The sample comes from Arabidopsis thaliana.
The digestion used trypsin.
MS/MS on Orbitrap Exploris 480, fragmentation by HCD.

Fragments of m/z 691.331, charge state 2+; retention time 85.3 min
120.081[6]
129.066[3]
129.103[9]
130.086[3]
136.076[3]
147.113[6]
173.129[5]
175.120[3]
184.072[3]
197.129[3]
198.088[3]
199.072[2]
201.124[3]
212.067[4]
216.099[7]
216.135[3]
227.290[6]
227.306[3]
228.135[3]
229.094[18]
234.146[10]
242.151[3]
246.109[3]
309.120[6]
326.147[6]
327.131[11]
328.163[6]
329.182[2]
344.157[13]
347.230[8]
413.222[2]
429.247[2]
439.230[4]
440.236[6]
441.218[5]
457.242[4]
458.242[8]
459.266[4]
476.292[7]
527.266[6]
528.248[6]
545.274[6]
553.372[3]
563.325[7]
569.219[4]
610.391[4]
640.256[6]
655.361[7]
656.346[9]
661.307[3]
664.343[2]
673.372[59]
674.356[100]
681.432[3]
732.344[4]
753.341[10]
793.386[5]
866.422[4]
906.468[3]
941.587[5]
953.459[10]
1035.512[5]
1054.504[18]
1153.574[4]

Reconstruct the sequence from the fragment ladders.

The precursor, m/z 691.331 with charge state 2+, has neutral mass 1380.647 Da.

y ions in order from the C-terminus, measured from water plus a proton (19.018):
y1 175.120: +156.102 = R
y 569.219: +394.099 = a gap that this step does not resolve
y 640.256: +71.037 = A
y 753.341: +113.085 = L/I
y 866.422: +113.081 = L/I
y 953.459: +87.037 = S
y 1054.504: +101.045 = T
y 1153.574: +99.070 = V
The whole peptide (MH+) lies 228.08 above the last y ion, matching possibly M + P, or N + N

b series, reading in from the N-terminus, initial value a proton (1.007):
b2 229.094: +228.087 = possibly M + P, or N + N
b3 328.163: +99.069 = V

So far the sequence reads {228.087}VTSLLA{394.099}R, with masses in place of the unread parts. Read L as L or I.

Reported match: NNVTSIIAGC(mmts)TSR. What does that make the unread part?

228.087: NN, 228.086 by calculation
394.099: GC(mmts)TS, 394.098 by calculation
The peptide's calculated mass is 1380.649 Da.

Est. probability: 99%
Marked peaks: 175.120 (y1); 569.219 (y5); 640.256 (y6); 753.341 (y7); 866.422 (y8); 953.459 (y9); 1054.504 (y10); 1153.574 (y11); 229.094 (b2); 328.163 (b3); 212.067 (b2-17)